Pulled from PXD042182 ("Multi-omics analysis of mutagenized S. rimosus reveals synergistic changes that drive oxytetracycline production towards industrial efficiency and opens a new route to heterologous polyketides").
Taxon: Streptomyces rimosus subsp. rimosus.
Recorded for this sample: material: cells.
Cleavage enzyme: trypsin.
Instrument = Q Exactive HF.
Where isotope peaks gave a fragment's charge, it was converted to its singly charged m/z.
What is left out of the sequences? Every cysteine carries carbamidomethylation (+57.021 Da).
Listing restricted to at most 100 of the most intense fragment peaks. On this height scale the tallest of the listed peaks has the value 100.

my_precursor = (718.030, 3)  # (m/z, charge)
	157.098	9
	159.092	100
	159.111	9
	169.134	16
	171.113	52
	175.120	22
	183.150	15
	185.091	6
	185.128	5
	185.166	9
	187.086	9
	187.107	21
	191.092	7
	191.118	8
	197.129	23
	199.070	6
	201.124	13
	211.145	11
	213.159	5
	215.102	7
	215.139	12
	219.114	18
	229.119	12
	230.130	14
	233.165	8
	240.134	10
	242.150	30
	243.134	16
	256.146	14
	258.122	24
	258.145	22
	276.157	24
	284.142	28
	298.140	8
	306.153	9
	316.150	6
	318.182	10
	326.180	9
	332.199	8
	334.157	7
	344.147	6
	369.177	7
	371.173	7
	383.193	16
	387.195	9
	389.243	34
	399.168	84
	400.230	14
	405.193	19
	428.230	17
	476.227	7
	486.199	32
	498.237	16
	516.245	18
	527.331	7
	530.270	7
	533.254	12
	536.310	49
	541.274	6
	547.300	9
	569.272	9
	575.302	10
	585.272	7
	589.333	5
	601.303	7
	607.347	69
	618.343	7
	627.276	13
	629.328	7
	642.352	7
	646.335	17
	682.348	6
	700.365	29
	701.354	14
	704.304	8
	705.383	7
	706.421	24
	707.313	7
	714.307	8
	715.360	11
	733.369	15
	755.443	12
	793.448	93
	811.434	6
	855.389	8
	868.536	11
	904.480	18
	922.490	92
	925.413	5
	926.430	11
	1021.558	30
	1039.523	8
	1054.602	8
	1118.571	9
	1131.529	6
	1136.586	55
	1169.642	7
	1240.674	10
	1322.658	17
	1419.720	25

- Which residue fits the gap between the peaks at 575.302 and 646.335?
  The observed gap, 71.033, agrees with the residue mass of alanine (A), 71.037.

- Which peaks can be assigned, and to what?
  276.157 → y(2)
389.243 → y(3)
536.310 → y(4)
607.347 → y(5)
706.421 → y(6)
793.448 → y(7)
922.490 → y(8)
1021.558 → y(9)
1136.586 → y(10)
1322.658 → y(11)
1419.720 → y(12)
171.113 → b(2)
242.150 → b(3)
428.230 → b(4)
575.302 → b(5)
646.335 → b(6)
733.369 → b(7)
1131.529 → b(10)
258.145 → y(2)-H2O
589.333 → y(5)-H2O
904.480 → y(8)-H2O
1118.571 → y(10)-H2O
701.354 → y(12)-H2O++
1039.523 → y(18)-NH3++
715.360 → b(7)-H2O
618.343 → a(6)
157.098 → internal SP-CO
159.111 → internal SV-CO
185.091 → internal SP
185.128 → internal IA
187.107 → internal SV
191.118 → internal FA-CO
201.124 → internal VE-CO
215.102 → internal DV
215.139 → internal LE-CO
219.114 → internal FA
229.119 → internal VE
230.130 → internal AW-CO
243.134 → internal LE
256.146 → internal PW-CO
258.122 → internal AW
284.142 → internal PW
298.140 → internal VES-H2O
316.150 → internal VES
318.182 → internal VAF
332.199 → internal AFL
334.157 → internal WF
344.147 → internal DVE
371.173 → internal SPW
399.168 → internal PWD
405.193 → internal AWF
486.199 → internal SPWD
498.237 → internal PWDV
627.276 → internal PWDVE
714.307 → internal PWDVES
159.092 → imm(W)

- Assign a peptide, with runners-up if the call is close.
  GIAWFASPWDVESVAFLEK
Conf.: 99%
Other contenders: -